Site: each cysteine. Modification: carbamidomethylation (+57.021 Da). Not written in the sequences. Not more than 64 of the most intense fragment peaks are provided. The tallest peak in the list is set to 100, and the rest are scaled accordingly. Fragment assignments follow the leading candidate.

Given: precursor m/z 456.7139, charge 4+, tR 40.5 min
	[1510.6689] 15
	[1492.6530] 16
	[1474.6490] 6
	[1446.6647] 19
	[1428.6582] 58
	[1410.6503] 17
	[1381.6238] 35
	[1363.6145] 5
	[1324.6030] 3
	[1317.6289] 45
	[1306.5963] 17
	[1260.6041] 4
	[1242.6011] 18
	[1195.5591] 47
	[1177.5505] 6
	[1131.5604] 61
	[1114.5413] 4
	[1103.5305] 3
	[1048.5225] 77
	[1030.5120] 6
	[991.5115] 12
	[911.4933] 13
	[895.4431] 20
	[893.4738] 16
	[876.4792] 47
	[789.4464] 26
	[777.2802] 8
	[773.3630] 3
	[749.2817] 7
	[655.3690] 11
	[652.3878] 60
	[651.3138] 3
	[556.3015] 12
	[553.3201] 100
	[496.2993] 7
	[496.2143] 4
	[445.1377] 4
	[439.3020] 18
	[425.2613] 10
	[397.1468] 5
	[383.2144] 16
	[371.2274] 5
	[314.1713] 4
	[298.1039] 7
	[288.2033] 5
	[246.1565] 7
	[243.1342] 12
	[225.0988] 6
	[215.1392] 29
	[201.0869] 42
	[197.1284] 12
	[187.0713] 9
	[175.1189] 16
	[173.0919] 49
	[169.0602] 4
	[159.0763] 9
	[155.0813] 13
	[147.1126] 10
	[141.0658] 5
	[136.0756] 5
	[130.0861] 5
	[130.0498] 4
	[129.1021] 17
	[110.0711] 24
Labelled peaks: y1+ at 175.1189, y2+ at 246.1565, y3+ at 383.2144, y4+ at 496.2993, y5+ at 553.3201, y6+ at 652.3878, y7+ at 789.4464, y8+ at 876.4792, y9+ at 991.5115, y10+ at 1048.5225, y11+ at 1195.5591, y12+ at 1324.6030, y13+ at 1381.6238, y14+ at 1510.6689, b2+ at 201.0869, b3+ at 314.1713, y10-H2O+ at 1030.5120, y11-CH4SO+ at 1131.5604, y11-H2O+ at 1177.5505, y12-CH4SO+ at 1260.6041, y12-H2O+ at 1306.5963, y13-CH4SO+ at 1317.6289, y13-H2O+ at 1363.6145, y14-CH4SO+ at 1446.6647, y14-H2O+ at 1492.6530, a2+ at 173.0919, int EG-CO at 159.0763, int EG-H2O at 169.0602, int EG at 187.0713, int EI-CO at 215.1392, int SH at 225.0988, int EI at 243.1342, int GDSH at 397.1468, imm H at 110.0711
Assignment: AEIEGEM[Oxidation]GDSHVGLHAR, 99%
Monoisotopic mass: 1822.8268 Da; Precursor error: -0.2 ppm; Backbone bonds with an ion: 15 of 16; Observed mass: 1822.826 Da

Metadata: Digestion enzyme: trypsin. For these measurements the instrument was Orbitrap Exploris 480.